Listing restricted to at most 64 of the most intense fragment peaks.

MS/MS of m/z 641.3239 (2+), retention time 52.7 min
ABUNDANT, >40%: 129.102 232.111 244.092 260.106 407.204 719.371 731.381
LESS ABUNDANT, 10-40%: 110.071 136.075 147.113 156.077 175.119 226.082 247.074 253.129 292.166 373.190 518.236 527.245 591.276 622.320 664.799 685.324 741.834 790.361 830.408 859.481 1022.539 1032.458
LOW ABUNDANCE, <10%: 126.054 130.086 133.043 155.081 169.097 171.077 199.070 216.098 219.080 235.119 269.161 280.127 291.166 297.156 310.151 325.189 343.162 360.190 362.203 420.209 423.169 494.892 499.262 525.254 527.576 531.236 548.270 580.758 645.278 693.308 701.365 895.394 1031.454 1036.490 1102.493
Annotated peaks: 156.077: y1 +H; 253.129: y2 +P; 310.151: y3 +G; 407.204: y4 +P; 731.381: y7 +PVQ; 859.481: y8 +K; 1022.539: y9 +Y; 260.106: b2 +C(cam)V; 423.169: b3 +Y; 235.119: y2-18; 518.236: y5-17; 133.043: a1; 232.111: a2; 325.189: internal PVQ; 110.071: immonium H; 136.075: immonium Y
Call: C(cam)VYKPVQPGPH
Reliability: high
Modified residues: carbamidomethylation on C1; Precursor error: -0.3 ppm; Intensity explained: 35%; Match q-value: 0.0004; Source protein: Filamin-B (Flnb, Q80X90); Protein's organism: Mus musculus; Precursor neutral mass: 1280.633 Da; Cleavage: one end was not made by the enzyme; Stretches of unproven order: C1-V2, P5-Q7

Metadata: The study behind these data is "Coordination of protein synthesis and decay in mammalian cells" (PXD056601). The analysed material came from Mus musculus. The proteins had been digested by trypsin. Instrument = Orbitrap Exploris 480; fragmentation = HCD.